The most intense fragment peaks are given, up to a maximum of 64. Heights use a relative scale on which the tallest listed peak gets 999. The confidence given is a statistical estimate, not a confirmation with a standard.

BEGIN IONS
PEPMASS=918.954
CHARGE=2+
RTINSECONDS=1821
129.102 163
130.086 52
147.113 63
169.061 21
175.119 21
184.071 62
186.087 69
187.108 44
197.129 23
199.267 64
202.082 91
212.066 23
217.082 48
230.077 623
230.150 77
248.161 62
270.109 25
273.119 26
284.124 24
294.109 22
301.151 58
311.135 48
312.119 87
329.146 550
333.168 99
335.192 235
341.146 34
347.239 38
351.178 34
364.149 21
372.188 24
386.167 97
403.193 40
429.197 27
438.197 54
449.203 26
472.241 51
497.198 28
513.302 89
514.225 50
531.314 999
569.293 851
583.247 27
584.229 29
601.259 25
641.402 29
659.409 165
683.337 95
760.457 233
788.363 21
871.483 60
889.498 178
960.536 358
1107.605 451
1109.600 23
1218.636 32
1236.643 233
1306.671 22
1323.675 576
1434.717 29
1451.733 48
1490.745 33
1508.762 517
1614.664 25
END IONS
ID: NDVGQSEFAETKPVSTK
Assignment confidence: almost certain, 99%
Mods: none; Calculated monoisotopic mass: 1835.8901 Da; Precursor neutral mass: 1835.893 Da; Order taken from the database: N1-D2, P13-V14
Annotation:
531.31  y5
230.08  b2
1323.68  y12
329.15  b3
1508.76  y14
1107.61  y10
960.54  y9
335.19  y3
760.46  y7
1236.64  y11
889.50  y8
659.41  y6
129.10  y1-18
386.17  b4
202.08  a2
513.30  y5-18
312.12  b3-17
230.15  y2-18
186.09  int(GQ)
147.11  y1
248.16  y2
871.48  y8-18
301.15  a3
130.09  y1-17
514.23  b5
217.08  int(SE)
1451.73  y13
311.14  b3-18
187.11  int(VS)
1490.75  y14-18
1218.64  y11-18
1434.72  y13-17
584.23  b6-17
641.40  y6-18
497.20  b5-17
583.25  b6-18
449.20  int(FAET)
273.12  int(GQS)
601.26  b6
372.19  int(VGQS)
197.13  int(PV)
212.07  b2-18
364.15  int(SEF)

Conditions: Sampled organism(s): Schistosoma mansoni. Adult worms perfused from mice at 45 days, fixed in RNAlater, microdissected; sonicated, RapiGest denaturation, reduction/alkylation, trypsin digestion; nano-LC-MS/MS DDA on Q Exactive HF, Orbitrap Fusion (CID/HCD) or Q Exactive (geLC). Protease for the digest: trypsin.